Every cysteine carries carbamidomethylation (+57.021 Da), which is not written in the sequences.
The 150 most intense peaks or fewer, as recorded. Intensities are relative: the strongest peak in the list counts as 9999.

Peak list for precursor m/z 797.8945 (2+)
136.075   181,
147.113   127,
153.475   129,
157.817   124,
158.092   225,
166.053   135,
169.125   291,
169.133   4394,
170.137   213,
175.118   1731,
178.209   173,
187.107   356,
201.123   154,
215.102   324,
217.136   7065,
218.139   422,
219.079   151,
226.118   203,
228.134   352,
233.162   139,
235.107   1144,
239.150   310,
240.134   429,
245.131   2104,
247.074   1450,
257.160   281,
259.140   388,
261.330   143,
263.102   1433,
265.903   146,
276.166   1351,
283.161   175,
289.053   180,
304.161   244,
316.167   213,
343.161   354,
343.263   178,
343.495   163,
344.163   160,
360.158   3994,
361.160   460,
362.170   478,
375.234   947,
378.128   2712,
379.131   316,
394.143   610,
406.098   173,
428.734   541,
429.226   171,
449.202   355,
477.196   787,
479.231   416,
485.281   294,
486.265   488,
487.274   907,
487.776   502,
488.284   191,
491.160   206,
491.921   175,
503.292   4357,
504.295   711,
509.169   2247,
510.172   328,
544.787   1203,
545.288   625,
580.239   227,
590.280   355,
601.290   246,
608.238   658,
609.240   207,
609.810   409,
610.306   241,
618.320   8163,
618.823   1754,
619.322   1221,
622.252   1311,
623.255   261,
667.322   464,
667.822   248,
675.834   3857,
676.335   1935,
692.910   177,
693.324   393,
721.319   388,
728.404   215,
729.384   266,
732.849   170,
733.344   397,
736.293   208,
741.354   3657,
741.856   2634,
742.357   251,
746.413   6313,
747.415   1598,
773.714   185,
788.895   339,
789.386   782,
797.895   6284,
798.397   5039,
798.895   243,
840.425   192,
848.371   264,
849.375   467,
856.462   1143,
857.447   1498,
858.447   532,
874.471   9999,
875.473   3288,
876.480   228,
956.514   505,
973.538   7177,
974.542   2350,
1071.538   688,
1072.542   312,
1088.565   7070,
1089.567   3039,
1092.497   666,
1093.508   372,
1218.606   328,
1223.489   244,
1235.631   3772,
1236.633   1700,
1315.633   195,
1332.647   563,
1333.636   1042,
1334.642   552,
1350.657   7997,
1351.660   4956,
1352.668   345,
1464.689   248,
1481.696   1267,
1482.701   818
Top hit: IMDFDVQKDQVTR (prob. 99%)
Mods: none | Elemental formula: C68H111N19O23S | Theoretical neutral mass: 1593.7821 Da | Precursor mass error: -4.8 ppm | Intensity explained: 91% | Bond coverage: 12 of 12 | Protein: non-specific protein-tyrosine kinase (wzc, A5FN22) | Residues: 332-344 | Order not fixed by the main ion series: none
Labelled peaks: 158.092 y1-NH3, 175.118 y1, 187.107 internal-DV-CO, 201.123 internal-VT, 215.102 internal-DV, 217.136 a2, 218.139 a2 isotope, 219.079 internal-MD-CO, 228.134 internal-VQ, 235.107 internal-DF-CO, 245.131 b2, 247.074 internal-MD, 257.160 internal-QK, 259.140 y2-NH3, 263.102 internal-DF, 276.166 y2, 343.161 internal-DVQ, 344.163 internal-DVQ isotope, 360.158 b3, 361.160 b3 isotope, 362.170 internal-FDV, 375.234 y3, 378.128 internal-DFD, 379.131 internal-DFD isotope, 394.143 internal-MDF, 428.734 y7-H2O++, 429.226 y7-NH3++, 477.196 internal-DFDV, 485.281 y4-H2O, 486.265 y4-NH3, 487.274 y8++, 487.776 y8++ isotope, 503.292 y4, 504.295 y4 isotope, 509.169 internal-MDFD, 510.172 internal-MDFD isotope, 544.787 y9++, 545.288 y9++ isotope, 601.290 y5-NH3, 609.810 y10-NH3++, 618.320 y5, 619.322 y5 isotope, 622.252 b5, 623.255 b5 isotope, 667.322 y11-NH3++, 667.822 y11-NH3++ isotope, 675.834 y11++, 676.335 y11++ isotope, 693.324 a6, 721.319 b6, 728.404 y6-H2O, 729.384 y6-NH3, 741.354 y12++, 741.856 y12++ isotope, 742.357 y12++ 2nd isotope, 746.413 y6, 747.415 y6 isotope, 788.895 parent-H2O++, 789.386 parent-NH3++, 797.895 parent++, 798.397 parent++ isotope, 798.895 parent++ 2nd isotope, 849.375 b7, 856.462 y7-H2O, 857.447 y7-NH3, 858.447 y7-NH3 isotope, 874.471 y7, 875.473 y7 isotope, 876.480 y7 2nd isotope, 956.514 y8-NH3, 973.538 y8, 974.542 y8 isotope, 1071.538 y9-NH3, 1072.542 y9-NH3 isotope, 1088.565 y9, 1089.567 y9 isotope, 1092.497 b9, 1093.508 b9 isotope, 1218.606 y10-NH3, 1235.631 y10, 1236.633 y10 isotope, 1332.647 y11-H2O, 1333.636 y11-NH3, 1334.642 y11-NH3 isotope, 1350.657 y11, 1351.660 y11 isotope, 1352.668 y11 2nd isotope, 1481.696 y12, 1482.701 y12 isotope

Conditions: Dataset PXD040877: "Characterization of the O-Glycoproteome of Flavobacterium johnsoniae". The sample was obtained from Flavobacterium johnsoniae UW101. Sample details: strain: UW101; extract: SDS-PAGE gel bands, trypsin digest. Enzyme: trypsin. Analysis was carried out on Orbitrap Fusion Lumos.